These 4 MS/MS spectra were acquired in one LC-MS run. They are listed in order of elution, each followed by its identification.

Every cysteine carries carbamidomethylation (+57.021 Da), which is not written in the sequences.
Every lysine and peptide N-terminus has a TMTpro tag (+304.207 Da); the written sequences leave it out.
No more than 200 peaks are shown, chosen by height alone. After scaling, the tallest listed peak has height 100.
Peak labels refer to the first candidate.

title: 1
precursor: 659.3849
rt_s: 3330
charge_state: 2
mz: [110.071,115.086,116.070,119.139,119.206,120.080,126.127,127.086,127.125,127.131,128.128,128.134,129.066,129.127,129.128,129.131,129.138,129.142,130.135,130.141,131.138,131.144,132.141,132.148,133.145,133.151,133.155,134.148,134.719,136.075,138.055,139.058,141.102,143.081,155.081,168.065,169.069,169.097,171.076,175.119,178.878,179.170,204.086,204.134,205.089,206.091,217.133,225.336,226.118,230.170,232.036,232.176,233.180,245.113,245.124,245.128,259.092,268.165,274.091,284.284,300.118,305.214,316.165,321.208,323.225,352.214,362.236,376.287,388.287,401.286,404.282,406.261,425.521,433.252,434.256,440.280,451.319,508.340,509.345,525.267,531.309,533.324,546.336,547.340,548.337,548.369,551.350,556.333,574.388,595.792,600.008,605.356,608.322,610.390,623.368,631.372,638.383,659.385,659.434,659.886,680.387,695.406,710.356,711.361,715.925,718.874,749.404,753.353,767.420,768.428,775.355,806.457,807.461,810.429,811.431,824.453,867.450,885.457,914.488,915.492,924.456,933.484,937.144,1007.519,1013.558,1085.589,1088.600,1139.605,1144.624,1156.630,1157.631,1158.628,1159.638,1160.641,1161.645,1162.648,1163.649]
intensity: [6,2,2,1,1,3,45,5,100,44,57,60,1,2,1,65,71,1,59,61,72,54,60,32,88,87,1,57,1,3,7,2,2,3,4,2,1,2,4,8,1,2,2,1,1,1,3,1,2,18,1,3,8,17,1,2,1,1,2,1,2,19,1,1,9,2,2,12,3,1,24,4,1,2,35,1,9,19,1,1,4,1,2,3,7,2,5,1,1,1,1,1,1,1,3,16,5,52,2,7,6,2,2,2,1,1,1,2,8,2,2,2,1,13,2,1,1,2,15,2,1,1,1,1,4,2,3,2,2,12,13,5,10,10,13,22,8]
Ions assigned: 451.319 [y1 +K], 508.340 [y2 +G], 623.368 [y3 +D], 680.387 [y4 +G], 767.420 [y5 +S], 914.488 [y6 +F], 404.282 [b1 +V], 551.350 [b2 +F], 638.383 [b3 +S], 695.406 [b4 +G], 810.429 [b5 +D], 867.450 [b6 +G], 605.356 [y3-H2O], 749.404 [y5-H2O], 376.287 [a1], 610.390 [a3], 659.385 [precursor(2+)], 120.080 [Imm-F], 305.214 [intact tag], 126.127 [reporter ion], 127.125 [reporter ion], 127.131 [reporter ion], 128.128 [reporter ion], 128.134 [reporter ion], 129.127 [reporter ion], 129.128 [reporter ion], 129.131 [reporter ion], 129.138 [reporter ion], 129.142 [reporter ion], 130.135 [reporter ion], 130.141 [reporter ion], 131.138 [reporter ion], 131.144 [reporter ion], 132.141 [reporter ion], 132.148 [reporter ion], 133.145 [reporter ion], 133.151 [reporter ion], 133.155 [reporter ion], 134.148 [reporter ion], 509.345 [y2+i], 659.886 [precursor(2+)+i], 768.428 [y5+i], 811.431 [b5+i], 915.492 [y6+i]
Top hit: VFSGDGK (confidence 0.99)
Mods: only the fixed ones | Calculated monoisotopic mass: 1316.7585 Da | Precursor error: -2.5 ppm | Bonds covered: 6 of 6

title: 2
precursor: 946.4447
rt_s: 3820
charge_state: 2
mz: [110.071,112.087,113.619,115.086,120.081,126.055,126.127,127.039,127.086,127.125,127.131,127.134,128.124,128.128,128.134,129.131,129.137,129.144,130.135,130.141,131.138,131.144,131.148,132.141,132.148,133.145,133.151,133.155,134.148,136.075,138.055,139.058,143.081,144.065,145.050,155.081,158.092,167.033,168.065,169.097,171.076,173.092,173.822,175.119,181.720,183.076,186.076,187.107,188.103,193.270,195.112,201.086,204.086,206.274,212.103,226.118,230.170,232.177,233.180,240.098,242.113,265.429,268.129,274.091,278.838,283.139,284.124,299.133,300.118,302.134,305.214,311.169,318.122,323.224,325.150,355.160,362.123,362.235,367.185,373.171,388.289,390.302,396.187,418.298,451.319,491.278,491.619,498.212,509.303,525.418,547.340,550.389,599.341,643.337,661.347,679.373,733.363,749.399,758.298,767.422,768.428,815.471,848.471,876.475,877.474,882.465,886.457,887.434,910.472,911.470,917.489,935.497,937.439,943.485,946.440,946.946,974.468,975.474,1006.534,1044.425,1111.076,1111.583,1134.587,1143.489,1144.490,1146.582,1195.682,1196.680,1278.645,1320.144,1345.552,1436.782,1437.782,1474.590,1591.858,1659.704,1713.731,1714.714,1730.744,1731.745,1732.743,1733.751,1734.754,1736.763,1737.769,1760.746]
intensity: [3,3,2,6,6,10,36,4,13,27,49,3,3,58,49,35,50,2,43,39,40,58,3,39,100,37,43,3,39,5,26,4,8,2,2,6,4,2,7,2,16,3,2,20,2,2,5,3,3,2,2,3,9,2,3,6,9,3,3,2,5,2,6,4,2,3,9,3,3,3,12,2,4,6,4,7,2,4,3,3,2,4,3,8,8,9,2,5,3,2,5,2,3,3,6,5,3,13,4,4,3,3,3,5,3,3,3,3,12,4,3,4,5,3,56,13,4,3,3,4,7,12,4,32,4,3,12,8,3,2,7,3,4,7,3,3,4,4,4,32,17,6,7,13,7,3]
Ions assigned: 175.119 [y1 +R], 498.212 [y3 +YC], 758.298 [y5 +ME], 1044.425 [y8 +SAQ], 1143.489 [y9 +V], 1345.552 [y11 +SD], 1474.590 [y12 +E], 418.298 [b1 +L], 547.340 [b2 +E], 749.399 [b4 +SD], 848.471 [b5 +V], 935.497 [b6 +S], 1006.534 [b7 +A], 1134.587 [b8 +Q], 158.092 [y1-NH3], 318.122 [y2-NH3], 917.489 [b6-H2O], 390.302 [a1], 937.439 [precursor-H2O(2+)], 946.440 [precursor(2+)], 284.124 [internal SDV-H2O], 302.134 [internal SDV], 373.171 [internal DVSA], 112.087 [Imm-R-NH3], 136.075 [Imm-Y], 305.214 [intact tag], 126.127 [reporter ion], 127.125 [reporter ion], 127.131 [reporter ion], 127.134 [reporter ion], 128.124 [reporter ion], 128.128 [reporter ion], 128.134 [reporter ion], 129.131 [reporter ion], 129.137 [reporter ion], 129.144 [reporter ion], 130.135 [reporter ion], 130.141 [reporter ion], 131.138 [reporter ion], 131.144 [reporter ion], 131.148 [reporter ion], 132.141 [reporter ion], 132.148 [reporter ion], 133.145 [reporter ion], 133.151 [reporter ion], 133.155 [reporter ion], 134.148 [reporter ion], 946.946 [precursor(2+)+i], 1144.490 [y9+i]
Top hit: LESDVSAQMEYCR (confidence 0.99)
Mods: only the fixed ones | Calculated monoisotopic mass: 1890.8776 Da | Precursor error: -1.5 ppm | Bonds covered: 9 of 12

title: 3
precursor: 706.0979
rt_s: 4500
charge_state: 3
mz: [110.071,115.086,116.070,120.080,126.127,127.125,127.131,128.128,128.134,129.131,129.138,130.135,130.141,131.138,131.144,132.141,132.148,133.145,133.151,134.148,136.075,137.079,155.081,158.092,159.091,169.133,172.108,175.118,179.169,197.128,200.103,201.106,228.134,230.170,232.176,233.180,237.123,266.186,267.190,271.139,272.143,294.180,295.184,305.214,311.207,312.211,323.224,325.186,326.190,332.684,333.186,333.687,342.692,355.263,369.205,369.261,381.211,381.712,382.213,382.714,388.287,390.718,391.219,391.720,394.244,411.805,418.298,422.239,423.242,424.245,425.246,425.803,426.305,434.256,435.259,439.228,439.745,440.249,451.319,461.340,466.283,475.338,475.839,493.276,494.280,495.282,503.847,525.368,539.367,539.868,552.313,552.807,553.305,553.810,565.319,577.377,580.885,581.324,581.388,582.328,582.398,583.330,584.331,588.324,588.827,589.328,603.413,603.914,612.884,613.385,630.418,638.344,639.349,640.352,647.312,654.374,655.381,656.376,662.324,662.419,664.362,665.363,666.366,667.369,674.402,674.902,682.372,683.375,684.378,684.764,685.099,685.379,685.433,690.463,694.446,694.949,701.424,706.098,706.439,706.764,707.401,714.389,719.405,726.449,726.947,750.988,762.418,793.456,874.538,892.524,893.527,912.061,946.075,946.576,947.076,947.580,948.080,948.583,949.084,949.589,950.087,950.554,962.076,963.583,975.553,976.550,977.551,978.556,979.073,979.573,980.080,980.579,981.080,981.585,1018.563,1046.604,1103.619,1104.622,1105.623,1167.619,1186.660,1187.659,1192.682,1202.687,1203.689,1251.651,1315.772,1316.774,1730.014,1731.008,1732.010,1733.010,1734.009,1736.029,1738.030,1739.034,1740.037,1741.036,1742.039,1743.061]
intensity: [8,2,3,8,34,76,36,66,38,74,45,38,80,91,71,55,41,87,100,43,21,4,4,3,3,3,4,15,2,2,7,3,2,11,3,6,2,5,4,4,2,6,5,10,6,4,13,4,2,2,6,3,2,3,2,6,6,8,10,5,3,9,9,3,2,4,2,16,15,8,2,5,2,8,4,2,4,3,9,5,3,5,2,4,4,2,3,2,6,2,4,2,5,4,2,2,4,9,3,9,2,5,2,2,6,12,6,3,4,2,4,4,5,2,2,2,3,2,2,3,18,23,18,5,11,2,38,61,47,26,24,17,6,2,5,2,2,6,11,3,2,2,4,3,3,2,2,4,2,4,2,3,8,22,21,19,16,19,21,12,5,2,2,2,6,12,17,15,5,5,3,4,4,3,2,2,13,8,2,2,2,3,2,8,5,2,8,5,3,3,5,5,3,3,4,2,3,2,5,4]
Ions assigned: 175.118 [y1 +R], 439.228 [y3 +TY], 552.313 [y4 +I], 793.456 [y6 +QI], 892.524 [y7 +V], 1167.619 [y10 +GAM(ox)], 369.261 [b1(2+) +K], 425.803 [b2(2+) +I], 475.338 [b3(2+) +V], 503.847 [b4(2+) +G], 539.367 [b5(2+) +A], 612.884 [b6(2+) +M(ox)], 662.419 [b7(2+) +V], 726.449 [b8(2+) +Q], 158.092 [y1-NH3], 1046.604 [y9-CH4SO], 1103.619 [y10-CH4SO], 1202.687 [y11-CH4SO], 1315.772 [y12-CH4SO], 684.764 [precursor-CH4SO(3+)], 706.098 [precursor(3+)], 136.075 [Imm-Y], 305.214 [intact tag], 126.127 [reporter ion], 127.125 [reporter ion], 127.131 [reporter ion], 128.128 [reporter ion], 128.134 [reporter ion], 129.131 [reporter ion], 129.138 [reporter ion], 130.135 [reporter ion], 130.141 [reporter ion], 131.138 [reporter ion], 131.144 [reporter ion], 132.141 [reporter ion], 132.148 [reporter ion], 133.145 [reporter ion], 133.151 [reporter ion], 134.148 [reporter ion], 137.079 [Imm-Y+i], 426.305 [b2(2+)+i], 475.839 [b3(2+)+i], 539.868 [b5(2+)+i], 613.385 [b6(2+)+i], 685.099 [precursor-CH4SO(3+)+i], 685.433 [precursor-CH4SO(3+)+2i], 706.439 [precursor(3+)+i], 726.947 [b8(2+)+i], 893.527 [y7+i], 1104.622 [y10-CH4SO+i], 1105.623 [y10-CH4SO+2i], 1203.689 [y11-CH4SO+i], 1316.774 [y12-CH4SO+i]
Top hit: KIVGAM(ox)VQIITYR (confidence 0.90)
Mods: oxidation on M6 | Calculated monoisotopic mass: 2115.2735 Da | Precursor error: -0.8 ppm | Bonds covered: 11 of 12

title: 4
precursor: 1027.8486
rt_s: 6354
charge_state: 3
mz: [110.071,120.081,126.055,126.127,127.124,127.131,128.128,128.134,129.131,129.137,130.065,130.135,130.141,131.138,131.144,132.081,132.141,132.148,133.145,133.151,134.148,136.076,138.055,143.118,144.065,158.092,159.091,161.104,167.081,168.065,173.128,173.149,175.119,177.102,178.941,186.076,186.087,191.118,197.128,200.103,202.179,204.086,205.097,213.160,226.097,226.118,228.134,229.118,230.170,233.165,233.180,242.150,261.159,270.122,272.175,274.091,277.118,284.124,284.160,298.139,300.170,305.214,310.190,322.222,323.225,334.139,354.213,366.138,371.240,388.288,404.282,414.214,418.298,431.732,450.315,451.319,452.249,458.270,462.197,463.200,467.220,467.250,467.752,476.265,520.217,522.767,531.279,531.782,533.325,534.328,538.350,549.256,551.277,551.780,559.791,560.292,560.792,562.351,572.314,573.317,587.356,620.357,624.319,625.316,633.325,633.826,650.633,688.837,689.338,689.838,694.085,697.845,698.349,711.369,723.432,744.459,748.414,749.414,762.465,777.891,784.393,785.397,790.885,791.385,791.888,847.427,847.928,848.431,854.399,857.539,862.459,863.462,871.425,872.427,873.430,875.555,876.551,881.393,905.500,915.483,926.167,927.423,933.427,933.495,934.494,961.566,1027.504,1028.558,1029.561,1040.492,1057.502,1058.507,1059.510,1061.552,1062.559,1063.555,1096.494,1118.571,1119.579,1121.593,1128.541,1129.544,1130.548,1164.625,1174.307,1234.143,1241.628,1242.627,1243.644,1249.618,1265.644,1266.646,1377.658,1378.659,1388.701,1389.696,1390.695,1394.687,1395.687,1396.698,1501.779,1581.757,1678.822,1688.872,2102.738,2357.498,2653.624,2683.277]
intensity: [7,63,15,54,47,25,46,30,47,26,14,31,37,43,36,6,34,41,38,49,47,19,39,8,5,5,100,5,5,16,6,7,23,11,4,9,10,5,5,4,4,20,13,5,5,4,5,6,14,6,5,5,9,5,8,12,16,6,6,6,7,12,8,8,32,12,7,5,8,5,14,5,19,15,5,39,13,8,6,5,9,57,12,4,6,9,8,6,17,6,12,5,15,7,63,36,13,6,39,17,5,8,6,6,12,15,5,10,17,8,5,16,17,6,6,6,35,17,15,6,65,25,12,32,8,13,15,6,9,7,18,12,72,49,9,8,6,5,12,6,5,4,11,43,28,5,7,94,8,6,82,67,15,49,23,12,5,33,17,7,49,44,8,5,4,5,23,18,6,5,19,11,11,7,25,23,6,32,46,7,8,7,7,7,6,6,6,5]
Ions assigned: 175.119 [y1 +R], 371.240 [y3 +PV], 458.270 [y4 +S], 572.314 [y5 +N], 784.393 [y7 +PD], 871.425 [y8 +S], 1057.502 [y9 +W], 1128.541 [y10 +A], 1241.628 [y11 +L], 1388.701 [y12 +F], 1501.779 [y13 +L], 418.298 [b1 +L], 533.325 [b2 +D], 620.357 [b3 +S], 748.414 [b4 +Q], 862.459 [b5 +N], 933.495 [b6 +A], 1061.552 [b7 +Q], 1118.571 [b8 +G], 1265.644 [b9 +F], 1394.687 [b10 +E], 158.092 [y1-NH3], 354.213 [y3-NH3], 854.399 [y8-NH3], 915.483 [b6-H2O], 1377.658 [b10-NH3], 905.500 [a6], 177.102 [internal GF-CO], 186.087 [internal NA], 197.128 [internal PV], 200.103 [internal AQ], 205.097 [internal GF], 233.165 [internal LF-CO], 261.159 [internal LF], 272.175 [internal WL-CO], 277.118 [internal FE], 284.160 [internal SPV], 300.170 [internal WL], 334.139 [internal GFE], 462.197 [internal QGFE], 463.200 [internal FEW], 520.217 [internal GFEW], 120.081 [Imm-F], 159.091 [Imm-W], 305.214 [intact tag], 126.127 [reporter ion], 127.124 [reporter ion], 127.131 [reporter ion], 128.128 [reporter ion], 128.134 [reporter ion], 129.131 [reporter ion], 129.137 [reporter ion], 130.135 [reporter ion], 130.141 [reporter ion], 131.138 [reporter ion], 131.144 [reporter ion], 132.141 [reporter ion], 132.148 [reporter ion], 133.145 [reporter ion], 133.151 [reporter ion], 134.148 [reporter ion], 534.328 [b2+i], 573.317 [y5+i], 749.414 [b4+i], 785.397 [y7+i], 863.462 [b5+i], 872.427 [y8+i], 873.430 [y8+2i], 934.494 [b6+i], 1058.507 [y9+i], 1059.510 [y9+2i], 1062.559 [b7+i], 1063.555 [b7+2i], 1119.579 [b8+i], 1129.544 [y10+i], 1130.548 [y10+2i], 1242.627 [y11+i], 1266.646 [b9+i], 1378.659 [b10-NH3+i], 1389.696 [y12+i], 1390.695 [y12+2i], 1395.687 [b10+i], 1396.698 [b10+2i]
Top hit: LDSQNAQGFEWLFLAWSPDNSPVR (confidence 0.99)
Mods: only the fixed ones | Calculated monoisotopic mass: 3080.5317 Da | Precursor error: -2.5 ppm | Bonds covered: 21 of 23

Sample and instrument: The origin of the sample is Homo sapiens. Digestion was done with trypsin. The instrument in this experiment was Orbitrap Exploris 480; ions were fragmented by HCD.